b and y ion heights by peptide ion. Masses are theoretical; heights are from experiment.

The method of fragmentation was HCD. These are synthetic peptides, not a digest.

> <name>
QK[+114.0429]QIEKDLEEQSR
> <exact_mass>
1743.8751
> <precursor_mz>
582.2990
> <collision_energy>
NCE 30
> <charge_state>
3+
175.119: 7 y1
260.130: 1 y4++
262.151: 9 y2
371.204: 7 b2
381.193: 5 y6++
390.210: 24 y3
438.707: 2 y7++
492.759: 6 b7++
499.262: 4 b3
502.754: 41 y8++
519.252: 67 y4
549.301: 2 b8++
567.275: 28 y9++
623.817: 29 y10++
648.295: 100 y5
678.344: 3 b10++
687.847: 44 y11++
741.389: 4 b5
742.373: 2 b11++
761.379: 55 y6
808.916: 12 y12++
876.406: 68 y7
984.511: 2 b7
1004.501: 16 y8
1133.543: 6 y9

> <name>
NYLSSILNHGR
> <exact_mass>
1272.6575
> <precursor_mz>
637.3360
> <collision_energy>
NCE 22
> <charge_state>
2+
232.140: 12 y2
278.114: 58 b2
369.199: 12 y3
391.198: 54 b3
442.241: 4 y8++
483.242: 25 y4
498.783: 54 y9++
580.315: 17 y10++
596.326: 38 y5
678.346: 4 b6
709.410: 12 y6
796.442: 33 y7
883.474: 100 y8
996.559: 50 y9
1042.532: 4 b9

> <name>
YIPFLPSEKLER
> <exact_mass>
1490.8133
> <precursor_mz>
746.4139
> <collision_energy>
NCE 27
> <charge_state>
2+
277.155: 5 b2
429.738: 2 y7++
486.280: 5 y8++
521.276: 3 b4
559.814: 1 y9++
608.340: 100 y10++
634.360: 2 b5
664.882: 2 y11++
858.468: 25 y7
971.552: 4 y8
1118.620: 2 y9
1215.673: 14 y10